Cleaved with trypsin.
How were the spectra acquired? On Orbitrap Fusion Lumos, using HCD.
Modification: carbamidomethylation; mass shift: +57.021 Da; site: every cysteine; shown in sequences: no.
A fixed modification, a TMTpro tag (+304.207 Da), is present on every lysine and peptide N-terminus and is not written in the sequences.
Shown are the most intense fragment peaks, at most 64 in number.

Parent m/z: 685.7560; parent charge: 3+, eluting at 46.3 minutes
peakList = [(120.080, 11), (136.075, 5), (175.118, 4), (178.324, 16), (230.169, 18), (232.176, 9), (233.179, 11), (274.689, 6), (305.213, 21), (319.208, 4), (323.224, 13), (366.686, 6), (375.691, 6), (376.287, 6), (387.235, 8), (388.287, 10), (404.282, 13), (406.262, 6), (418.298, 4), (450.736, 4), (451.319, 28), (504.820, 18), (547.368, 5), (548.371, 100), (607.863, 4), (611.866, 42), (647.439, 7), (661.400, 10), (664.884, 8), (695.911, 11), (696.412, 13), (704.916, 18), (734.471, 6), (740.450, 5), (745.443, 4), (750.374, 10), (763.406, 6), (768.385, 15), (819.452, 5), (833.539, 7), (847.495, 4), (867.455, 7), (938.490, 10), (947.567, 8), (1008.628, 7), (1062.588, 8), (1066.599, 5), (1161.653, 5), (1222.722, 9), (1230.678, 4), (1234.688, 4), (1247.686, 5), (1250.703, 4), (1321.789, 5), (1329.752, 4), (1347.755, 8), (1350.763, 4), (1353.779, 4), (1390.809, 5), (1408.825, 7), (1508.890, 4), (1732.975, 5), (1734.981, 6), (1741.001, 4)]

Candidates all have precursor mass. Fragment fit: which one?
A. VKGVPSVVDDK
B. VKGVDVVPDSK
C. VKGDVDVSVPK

C, that is, VKGDVDVSVPK.

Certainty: 99%
Ion assignments:
y_2: 548.37
b_6^2+: 611.87
y_1: 451.32
cleaved tag: 305.21
b_8^2+: 704.92
b_4^2+: 504.82
b_8-H2O^2+ isotope: 696.41
b_1: 404.28
b_8-H2O^2+: 695.91
b_7^2+: 661.40
b_6: 1222.72
b_4: 1008.63
y_3: 647.44
b_8: 1408.83
y_5: 833.54
y_2^2+: 274.69
y_4: 734.47
a_1: 376.29
b_7: 1321.79
b_8-H2O: 1390.81
b_9-H2O^2+: 745.44